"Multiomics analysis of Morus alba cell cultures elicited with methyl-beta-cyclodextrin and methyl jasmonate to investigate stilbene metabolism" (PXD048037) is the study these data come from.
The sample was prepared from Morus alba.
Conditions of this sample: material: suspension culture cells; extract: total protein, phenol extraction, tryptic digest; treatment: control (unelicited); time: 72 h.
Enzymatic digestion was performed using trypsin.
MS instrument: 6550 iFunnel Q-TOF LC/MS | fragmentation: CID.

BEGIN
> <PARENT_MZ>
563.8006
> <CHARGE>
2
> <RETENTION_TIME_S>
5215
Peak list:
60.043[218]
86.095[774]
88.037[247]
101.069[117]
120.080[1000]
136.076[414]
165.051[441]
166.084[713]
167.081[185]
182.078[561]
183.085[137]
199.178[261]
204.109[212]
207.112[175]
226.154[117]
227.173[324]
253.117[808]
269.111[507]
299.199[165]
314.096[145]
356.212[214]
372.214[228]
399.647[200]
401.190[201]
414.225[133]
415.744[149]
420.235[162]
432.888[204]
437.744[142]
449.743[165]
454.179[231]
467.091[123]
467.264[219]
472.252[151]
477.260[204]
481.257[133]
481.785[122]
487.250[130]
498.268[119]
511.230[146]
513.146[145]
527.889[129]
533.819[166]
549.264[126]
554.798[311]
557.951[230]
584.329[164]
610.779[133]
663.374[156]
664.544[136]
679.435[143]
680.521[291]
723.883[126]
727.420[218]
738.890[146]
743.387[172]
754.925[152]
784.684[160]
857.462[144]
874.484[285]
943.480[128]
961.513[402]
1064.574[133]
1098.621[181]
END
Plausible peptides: {"KPWTLTFSF": "very likely, 90%"}
Modified residues: none; Molecular formula: C57H79N11O13; Theoretical neutral mass: 1125.5859 Da; Error: +0.7 ppm; Backbone bonds with an ion: 4 of 8; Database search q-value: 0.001; Neutral mass: 1125.587 Da; Peptide ends: one end was not made by the enzyme; Residues the ladder does not order: K1-P2, W3-T6
Fragment assignments: {"Imm-S": 60.043, "Imm-L/I": 86.095, "Imm-F": 120.080, "y(1)": 166.084, "b(2)": 226.154, "y(2)": 253.117, "b(7)++": 437.744, "b(8)-H2O++": 472.252, "b(8)++": 481.257, "internal PWTL": 498.268, "precursor-H2O++": 554.798, "b(6)": 727.420, "b(7)-NH3": 857.462, "b(7)": 874.484, "b(8)": 961.513}